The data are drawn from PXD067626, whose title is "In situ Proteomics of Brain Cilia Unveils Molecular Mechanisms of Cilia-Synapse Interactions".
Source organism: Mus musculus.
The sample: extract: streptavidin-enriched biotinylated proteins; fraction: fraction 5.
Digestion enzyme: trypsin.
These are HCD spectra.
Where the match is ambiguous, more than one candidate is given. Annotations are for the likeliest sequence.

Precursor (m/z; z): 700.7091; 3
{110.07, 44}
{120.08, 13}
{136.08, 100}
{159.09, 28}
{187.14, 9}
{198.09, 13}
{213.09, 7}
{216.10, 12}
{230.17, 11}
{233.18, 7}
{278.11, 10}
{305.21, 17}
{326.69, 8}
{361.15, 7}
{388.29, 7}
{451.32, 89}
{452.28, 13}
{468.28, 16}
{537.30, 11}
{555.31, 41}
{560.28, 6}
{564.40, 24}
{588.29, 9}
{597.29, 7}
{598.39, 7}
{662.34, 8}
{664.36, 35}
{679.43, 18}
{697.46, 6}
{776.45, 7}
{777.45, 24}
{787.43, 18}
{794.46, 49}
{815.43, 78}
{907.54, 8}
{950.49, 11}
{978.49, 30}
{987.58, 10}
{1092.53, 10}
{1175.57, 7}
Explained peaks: 136.08 immonium Y | 198.09 int NT-H2O | 216.10 int NT | 278.11 int YN | 305.21 tag ion | 451.32 y1 | 468.28 b1 | 537.30 b2-H2O | 555.31 b2 | 564.40 y2 | 679.43 y3 | 776.45 y4-H2O | 787.43 a4 | 794.46 y4 | 815.43 b4 | 907.54 y5 | 950.49 a5 | 978.49 b5 | 1092.53 b6 | 1175.57 b7-H2O
Leading candidate: (tmtpro)-YSPYYNTIDDLK(tmtpro)
Reliability: high
Modifications: a TMTpro tag on the N-terminus and a TMTpro tag on K12; Chemical formula: C85[13C]14H148N16[15N]4O29; Calculated monoisotopic mass: 2099.1072 Da; Intensity explained: 68%; Cleavages seen: 10 of 11; Protein match: Keratin, type I cytoskeletal 9 (KRT9, P35527); Taxon: Homo sapiens; Precursor neutral mass: 2099.105 Da; Peptide ends: one end was not made by the enzyme